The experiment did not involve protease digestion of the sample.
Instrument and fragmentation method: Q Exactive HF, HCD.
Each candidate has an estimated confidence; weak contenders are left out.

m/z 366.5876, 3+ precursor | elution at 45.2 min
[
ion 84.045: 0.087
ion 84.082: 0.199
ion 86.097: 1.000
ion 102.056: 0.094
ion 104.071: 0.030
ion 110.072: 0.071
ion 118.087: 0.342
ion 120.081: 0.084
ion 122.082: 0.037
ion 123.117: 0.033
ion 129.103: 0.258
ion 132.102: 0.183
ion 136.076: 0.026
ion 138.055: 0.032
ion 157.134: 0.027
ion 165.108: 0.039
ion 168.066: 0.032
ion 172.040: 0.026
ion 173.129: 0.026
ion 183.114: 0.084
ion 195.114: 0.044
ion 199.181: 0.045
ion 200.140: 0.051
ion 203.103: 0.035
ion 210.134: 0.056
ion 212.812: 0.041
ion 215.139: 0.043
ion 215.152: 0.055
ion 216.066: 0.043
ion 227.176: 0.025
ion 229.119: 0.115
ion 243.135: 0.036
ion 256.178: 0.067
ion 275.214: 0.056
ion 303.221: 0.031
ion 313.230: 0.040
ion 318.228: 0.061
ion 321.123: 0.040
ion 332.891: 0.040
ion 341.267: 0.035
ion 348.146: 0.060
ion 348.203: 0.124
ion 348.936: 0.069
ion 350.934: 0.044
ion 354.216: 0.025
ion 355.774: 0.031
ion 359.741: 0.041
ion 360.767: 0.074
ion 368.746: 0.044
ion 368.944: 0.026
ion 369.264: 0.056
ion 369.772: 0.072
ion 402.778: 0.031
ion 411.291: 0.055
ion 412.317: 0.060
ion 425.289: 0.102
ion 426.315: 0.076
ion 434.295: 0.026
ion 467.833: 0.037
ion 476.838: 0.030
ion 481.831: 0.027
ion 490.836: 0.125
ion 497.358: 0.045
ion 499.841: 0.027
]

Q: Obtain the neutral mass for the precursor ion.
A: Using (m/z − 1.00728) × 3, the mass is 1096.741 Da.

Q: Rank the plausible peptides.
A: RVIKKLLEV (confidence 0.99)

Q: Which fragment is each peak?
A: 84.045: imm. E-H2O, 84.082: imm. K-NH3, 86.097: imm. L/I, 102.056: imm. E, 118.087: y(1)+, 199.181: int. LL-CO, 215.139: int. LE-CO, 227.176: int. LL, 229.119: y(2)-H2O+, 243.135: int. LE, 256.178: b(2)+, 313.230: b(5)++, 341.267: a(3)+, 360.767: b(6)-H2O++, 369.264: b(3)+, 369.772: b(6)++, 426.315: b(7)++, 481.831: b(8)-H2O++, 490.836: b(8)++, 497.358: b(4)+

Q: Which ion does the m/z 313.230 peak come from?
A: m/z 313.230 = b(5)++; the first 5 residues (RVIKK), charge 2+.

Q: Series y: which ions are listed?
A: y1.

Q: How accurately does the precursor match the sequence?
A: The theoretical value, m/z 366.5850, yields a relative error of +7.1 ppm.